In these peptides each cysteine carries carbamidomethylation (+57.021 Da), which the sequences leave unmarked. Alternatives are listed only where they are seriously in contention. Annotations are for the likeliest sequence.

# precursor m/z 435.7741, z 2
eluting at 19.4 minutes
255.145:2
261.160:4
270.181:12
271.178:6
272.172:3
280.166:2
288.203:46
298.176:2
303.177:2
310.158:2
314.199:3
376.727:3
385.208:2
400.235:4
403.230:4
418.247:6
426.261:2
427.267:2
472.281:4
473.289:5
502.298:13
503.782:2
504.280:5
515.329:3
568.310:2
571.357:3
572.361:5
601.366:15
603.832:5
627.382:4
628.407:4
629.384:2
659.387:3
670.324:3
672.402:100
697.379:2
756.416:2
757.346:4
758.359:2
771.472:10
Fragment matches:
  270.181 b3
  271.178 y2-NH3
  288.203 y2
  385.208 int. AVVD
  403.230 y3
  502.298 y4
  601.366 y5
  672.402 y6
  771.472 y7
First choice: VVAVVDLR
Confidence: 99%
Modifications: none | Elemental formula: C39H71N11O11 | Cleavages seen: 6 of 7 | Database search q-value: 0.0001 | Observed mass: 869.534 Da

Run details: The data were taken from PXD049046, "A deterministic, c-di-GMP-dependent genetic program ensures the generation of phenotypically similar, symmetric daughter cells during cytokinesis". Organism: Myxococcus xanthus. The sample: material: cells; treatment: biotin 100 µM and cephalexin 35 µg/ml; time: 4 h; medium: 1% CTT liquid medium; extract: streptavidin enrichment of biotinylated proteins, on-bead tryptic digest. Digest: trypsin. Acquisition details: instrument Orbitrap Exploris 480, fragmentation HCD.